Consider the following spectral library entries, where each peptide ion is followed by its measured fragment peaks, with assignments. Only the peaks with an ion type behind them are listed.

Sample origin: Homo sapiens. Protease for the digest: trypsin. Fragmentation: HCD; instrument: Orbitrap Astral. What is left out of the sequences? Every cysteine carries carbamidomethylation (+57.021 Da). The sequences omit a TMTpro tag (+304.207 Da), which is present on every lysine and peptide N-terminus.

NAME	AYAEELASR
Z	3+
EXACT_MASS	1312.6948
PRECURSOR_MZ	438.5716
#m/z	Height	Annotation
136.08	0.380	imm Y
158.09	0.456	y1-NH3
159.08	0.160	internal-AS
175.12	0.785	y1
201.09	0.102	internal-AE
262.15	0.350	y2
333.19	0.491	y3
376.25	0.968	b1
428.26	0.173	y4-H2O
446.27	0.946	y4
511.32	0.192	a2
539.32	0.770	b2
575.31	0.698	y5
582.36	0.168	a3
610.35	1.000	b3
704.35	0.596	y6
739.39	0.344	b4
868.44	0.195	b5
$$$$
Confidence: 99%

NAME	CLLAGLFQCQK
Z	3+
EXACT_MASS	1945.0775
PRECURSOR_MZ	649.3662
#m/z	Height	Annotation
120.08	0.318	imm F
276.13	0.100	internal-FQ
451.32	0.453	y1
465.25	0.256	b1
562.35	0.187	y2-NH3
578.33	0.265	b2
579.38	0.150	y2
691.41	0.122	b3
739.41	0.131	y3
762.45	0.213	b4
819.47	1.000	b5
904.56	0.104	a6
932.56	0.145	b6
$$$$
Confidence: 99%

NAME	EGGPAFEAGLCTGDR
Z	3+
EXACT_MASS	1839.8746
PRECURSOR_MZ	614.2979
#m/z	Height	Annotation
120.08	1.000	imm F
175.12	0.308	y1
249.12	0.101	internal-FE-CO
277.12	0.084	internal-FE
305.22	0.060	tag ion
430.20	0.060	y4-H2O
434.26	0.104	b1
448.22	0.108	y4
491.28	0.099	b2
548.30	0.426	b3
591.22	0.078	y5-NH3
608.24	0.147	y5
688.40	0.114	a5
716.39	0.537	b5
721.32	0.071	y6
778.35	0.326	y7
849.39	0.305	y8
978.43	0.198	y9
$$$$
Confidence: 99%

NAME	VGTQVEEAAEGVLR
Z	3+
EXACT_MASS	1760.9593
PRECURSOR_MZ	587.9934
#m/z	Height	Annotation
175.12	0.233	y1
229.12	0.232	internal-VE
241.08	0.127	internal-EE-H2O
259.09	0.158	internal-EE
404.29	0.270	b1
444.29	0.460	y4
544.34	0.192	b3-H2O
573.34	0.141	y5
644.37	0.365	y6
690.41	1.000	b4
715.41	0.338	y7
844.46	0.262	y8
973.50	0.310	y9
1072.56	0.120	y10
$$$$
Confidence: 99%